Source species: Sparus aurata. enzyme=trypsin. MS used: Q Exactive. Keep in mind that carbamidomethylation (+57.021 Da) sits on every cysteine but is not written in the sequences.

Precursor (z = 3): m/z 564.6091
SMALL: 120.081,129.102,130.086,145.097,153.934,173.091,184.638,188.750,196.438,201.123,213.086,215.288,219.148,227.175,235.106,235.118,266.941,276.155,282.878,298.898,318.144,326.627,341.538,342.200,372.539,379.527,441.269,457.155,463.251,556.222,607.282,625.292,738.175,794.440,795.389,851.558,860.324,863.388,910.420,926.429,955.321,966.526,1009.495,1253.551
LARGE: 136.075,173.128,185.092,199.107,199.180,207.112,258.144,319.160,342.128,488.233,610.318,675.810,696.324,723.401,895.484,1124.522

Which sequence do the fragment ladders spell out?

Neutral precursor mass: 1690.805 Da, from m/z 564.6091 at charge 3+.

Beginning at water plus a proton (19.018), read the y ions from the C-terminus:
y2 276.155: +257.137 = a gap that may be E + K, or R + T (this step gives no order)
y4 488.233: +212.078 = a gap that may be D + P (this step gives no order)
y5 625.292: +137.059 = H
y6 696.324: +71.032 = A
y7 795.389: +99.065 = V
y8 910.420: +115.031 = D
y9 1009.495: +99.075 = V
y10 1124.522: +115.027 = D
y11 1253.551: +129.029 = E
Last y -> MH+ (whole peptide): 438.26 = an unread stretch

The b ladder begins at 1.007 (a proton) and is read from the N-terminus:
b2 227.175: +226.168 = a gap consistent with L/I + L/I
b3 342.200: +115.025 = D

Across the two ladders, b 342.200 to the complement of y 1253.551: 97.07 = P

That gives [gap 226.168]DPEDVDVAH[gap 212.078][gap 257.137]; these steps do not settle the rest.

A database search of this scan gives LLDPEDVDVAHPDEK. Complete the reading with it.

- LL: calculated 226.168, observed 226.168
- PD: calculated 212.080, observed 212.078
- EK: calculated 257.138, observed 257.137
Calculated mass 1690.805 Da; observed 1690.805 Da.

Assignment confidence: 99%
Fragment assignments: 199.180: a2; 488.233: y4; 342.128: internal-DPE; 1124.522: y10; 696.324: y6; 675.810: y12++; 258.144: y2-H2O; 910.420: y8; 457.155: internal-DPED; 556.222: internal-PEDVD; 227.175: b2; 1009.495: y9; 276.155: y2; 625.292: y5; 129.102: y1-H2O; 1253.551: y11; 795.389: y7; 607.282: y5-H2O; 130.086: y1-NH3; 342.200: b3